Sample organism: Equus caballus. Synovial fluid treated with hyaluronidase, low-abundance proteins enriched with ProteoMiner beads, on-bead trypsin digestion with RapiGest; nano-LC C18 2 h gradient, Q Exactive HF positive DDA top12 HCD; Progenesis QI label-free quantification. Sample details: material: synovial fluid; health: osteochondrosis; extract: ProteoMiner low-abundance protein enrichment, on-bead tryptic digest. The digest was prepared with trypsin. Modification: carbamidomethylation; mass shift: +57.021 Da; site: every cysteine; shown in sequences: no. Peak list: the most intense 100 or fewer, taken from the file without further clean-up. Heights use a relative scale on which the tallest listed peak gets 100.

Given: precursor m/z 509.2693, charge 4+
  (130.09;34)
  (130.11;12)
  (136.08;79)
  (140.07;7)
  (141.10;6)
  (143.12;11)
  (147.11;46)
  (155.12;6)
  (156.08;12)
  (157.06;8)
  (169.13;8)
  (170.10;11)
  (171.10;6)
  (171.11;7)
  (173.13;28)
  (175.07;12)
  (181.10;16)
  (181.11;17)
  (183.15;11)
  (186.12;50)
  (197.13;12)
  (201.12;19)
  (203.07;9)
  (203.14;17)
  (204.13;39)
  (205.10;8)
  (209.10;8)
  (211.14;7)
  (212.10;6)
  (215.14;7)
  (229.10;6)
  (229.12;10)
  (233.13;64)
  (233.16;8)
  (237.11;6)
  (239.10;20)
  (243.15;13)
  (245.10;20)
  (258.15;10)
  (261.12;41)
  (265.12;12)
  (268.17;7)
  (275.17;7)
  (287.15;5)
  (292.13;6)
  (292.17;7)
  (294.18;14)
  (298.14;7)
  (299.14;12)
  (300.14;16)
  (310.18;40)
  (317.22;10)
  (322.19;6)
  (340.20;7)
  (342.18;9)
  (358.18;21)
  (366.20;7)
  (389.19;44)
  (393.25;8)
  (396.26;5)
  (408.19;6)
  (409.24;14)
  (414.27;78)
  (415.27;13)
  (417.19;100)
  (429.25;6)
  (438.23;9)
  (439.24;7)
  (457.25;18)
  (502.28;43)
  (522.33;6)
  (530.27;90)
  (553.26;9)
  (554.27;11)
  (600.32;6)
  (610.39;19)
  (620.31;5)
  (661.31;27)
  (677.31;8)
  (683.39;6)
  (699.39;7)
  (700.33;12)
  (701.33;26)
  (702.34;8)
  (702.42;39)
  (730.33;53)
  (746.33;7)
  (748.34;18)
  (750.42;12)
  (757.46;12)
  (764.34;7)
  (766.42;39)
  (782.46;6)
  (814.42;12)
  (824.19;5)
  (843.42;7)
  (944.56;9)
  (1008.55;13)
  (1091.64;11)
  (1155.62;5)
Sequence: EPAHLMSLFGGKPM(+15.99)IVYK
Conf.: high
Molecular formula: C94H148N22O24S2
Monoisotopic mass: 2033.0478 Da
Precursor mass error: +0.1 ppm
Matched intensity: 37%
Bond coverage: 8 of 17
From protein: Gelsolin (GSN, Q28372)
Protein positions: 480-497
Observed mass: 2033.048 Da
Peak labels:
ion	m/z
y1-NH3	130.09
imm Y	136.08
y1	147.11
internal GGK	243.15
y2-H2O	292.17
b3	298.14
y2	310.18
internal AHL	322.19
internal GGKP	340.20
internal PM(+15.99)I	358.18
y3	409.24
b4-H2O	417.19
internal PM(+15.99)IV	457.25
y4	522.33
b5-H2O	530.27
internal PM(+15.99)IVY	620.31
b6-H2O	661.31
y6-CH4SO	702.42
b7-H2O	748.34
y6	766.42
y9-CH4SO	944.56
y9	1008.55
y10	1155.62